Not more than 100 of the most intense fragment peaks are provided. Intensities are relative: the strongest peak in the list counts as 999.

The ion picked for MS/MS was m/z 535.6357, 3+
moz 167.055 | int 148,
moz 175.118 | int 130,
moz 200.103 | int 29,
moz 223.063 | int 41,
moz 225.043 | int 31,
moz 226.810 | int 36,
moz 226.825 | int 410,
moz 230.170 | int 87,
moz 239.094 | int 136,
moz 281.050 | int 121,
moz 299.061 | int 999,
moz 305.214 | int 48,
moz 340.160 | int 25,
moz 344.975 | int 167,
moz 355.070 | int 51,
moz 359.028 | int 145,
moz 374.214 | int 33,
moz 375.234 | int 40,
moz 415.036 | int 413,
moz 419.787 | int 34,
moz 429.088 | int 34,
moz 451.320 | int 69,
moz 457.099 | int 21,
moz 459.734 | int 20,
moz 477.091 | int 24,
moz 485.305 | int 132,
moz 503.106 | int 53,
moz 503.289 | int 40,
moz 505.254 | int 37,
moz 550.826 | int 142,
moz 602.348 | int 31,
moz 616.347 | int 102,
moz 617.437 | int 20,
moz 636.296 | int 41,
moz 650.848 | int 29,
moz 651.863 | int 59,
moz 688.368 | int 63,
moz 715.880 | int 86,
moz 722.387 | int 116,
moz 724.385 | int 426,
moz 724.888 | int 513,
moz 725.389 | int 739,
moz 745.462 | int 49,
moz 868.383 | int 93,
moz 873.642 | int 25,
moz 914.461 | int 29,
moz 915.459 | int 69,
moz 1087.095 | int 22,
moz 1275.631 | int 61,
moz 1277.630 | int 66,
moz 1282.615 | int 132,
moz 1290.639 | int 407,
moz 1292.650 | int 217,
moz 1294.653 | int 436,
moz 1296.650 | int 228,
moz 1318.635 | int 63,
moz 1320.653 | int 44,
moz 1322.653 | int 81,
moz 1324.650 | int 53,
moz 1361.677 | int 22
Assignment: (tmtpro)-K(tmtpro)TMMMAQR
Chance of being right: 90%
PTMs: a TMTpro tag on the N-terminus and a TMTpro tag on K1 | Chemical formula: C55[13C]14H123N15[15N]4O17S3 | Precursor mass error: -0.3 ppm | Intensity explained: 11% | Bond coverage: 7 of 7 | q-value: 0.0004 | Observed mass: 1603.885 Da | Order not shown by the fragments: none
Explained peaks: 175.118 y1 | 374.214 y3 | 505.254 y4 | 636.296 y5 | 868.383 y7 | 419.787 b2++ | 485.305 b3++ | 550.826 b4++ | 616.347 b5++ | 651.863 b6++ | 305.214 whole tag

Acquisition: Proteolytic enzyme: trypsin. Spectra from Orbitrap Fusion Lumos.